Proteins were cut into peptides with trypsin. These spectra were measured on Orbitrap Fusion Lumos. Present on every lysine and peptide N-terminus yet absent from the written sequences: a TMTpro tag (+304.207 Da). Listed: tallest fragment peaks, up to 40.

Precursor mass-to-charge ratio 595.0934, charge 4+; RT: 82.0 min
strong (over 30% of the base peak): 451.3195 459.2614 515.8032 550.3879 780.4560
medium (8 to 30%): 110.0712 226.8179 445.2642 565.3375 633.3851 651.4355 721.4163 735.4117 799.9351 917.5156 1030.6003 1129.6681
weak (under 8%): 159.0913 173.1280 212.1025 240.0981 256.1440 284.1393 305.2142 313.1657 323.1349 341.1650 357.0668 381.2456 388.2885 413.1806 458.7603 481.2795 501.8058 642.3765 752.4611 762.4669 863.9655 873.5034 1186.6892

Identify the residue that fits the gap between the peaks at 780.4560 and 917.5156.
The residue matching the gap of 137.0596 is histidine (H), residue mass 137.0589.

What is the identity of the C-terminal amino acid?
Lysine (K)

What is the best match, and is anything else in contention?
  TVAGFHLVGPWEQTVK (secure, 99%)

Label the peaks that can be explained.
110.0712,imm. H
159.0913,imm. W
256.1440,int PW-CO
284.1393,int PW
305.2142,cleaved tag
381.2456,y4-H2O++
413.1806,int PWE
451.3195,y1
459.2614,b6++
515.8032,b7++
550.3879,y2
565.3375,b8++
633.3851,b4
642.3765,b10++
651.4355,y3
735.4117,b11++
752.4611,a5
762.4669,y4-NH3
780.4560,b5
799.9351,b12++
863.9655,b13++
917.5156,b6
1030.6003,b7
1129.6681,b8
1186.6892,b9

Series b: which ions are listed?
b4, b5, b6, b7, b8, b9, b10, b11, b12 and b13.

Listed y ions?
y1, y2 and y3.